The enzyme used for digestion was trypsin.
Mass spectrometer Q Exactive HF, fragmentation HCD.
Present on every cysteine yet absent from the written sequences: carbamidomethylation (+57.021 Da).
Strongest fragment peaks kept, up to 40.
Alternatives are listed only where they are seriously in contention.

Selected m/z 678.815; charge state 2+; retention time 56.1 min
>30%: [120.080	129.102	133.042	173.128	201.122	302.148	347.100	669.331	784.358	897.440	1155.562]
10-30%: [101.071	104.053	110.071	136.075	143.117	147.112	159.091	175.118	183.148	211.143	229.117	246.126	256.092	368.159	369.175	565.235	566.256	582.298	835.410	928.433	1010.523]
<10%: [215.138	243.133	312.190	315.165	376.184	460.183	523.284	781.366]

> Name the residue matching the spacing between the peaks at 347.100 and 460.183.
They sit 113.083 apart, and that matches leucine or isoleucine (L/I) (residue mass 113.084).

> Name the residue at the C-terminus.
Arginine, written R.

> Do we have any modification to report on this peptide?
None to report.

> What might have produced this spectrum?
ADCLLDSPYFR [99%]

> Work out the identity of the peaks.
175.118 y_1; 582.298 y_4; 669.331 y_5; 784.358 y_6; 897.440 y_7; 1010.523 y_8; 347.100 b_3; 460.183 b_4; 120.080 F immonium; 133.042 C(cam) immonium; 136.075 Y immonium

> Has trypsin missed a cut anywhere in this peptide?
No.

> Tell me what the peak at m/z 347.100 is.
The annotation at m/z 347.100 is b_3, which stands for the first 3 residues (ADC), charge 1+.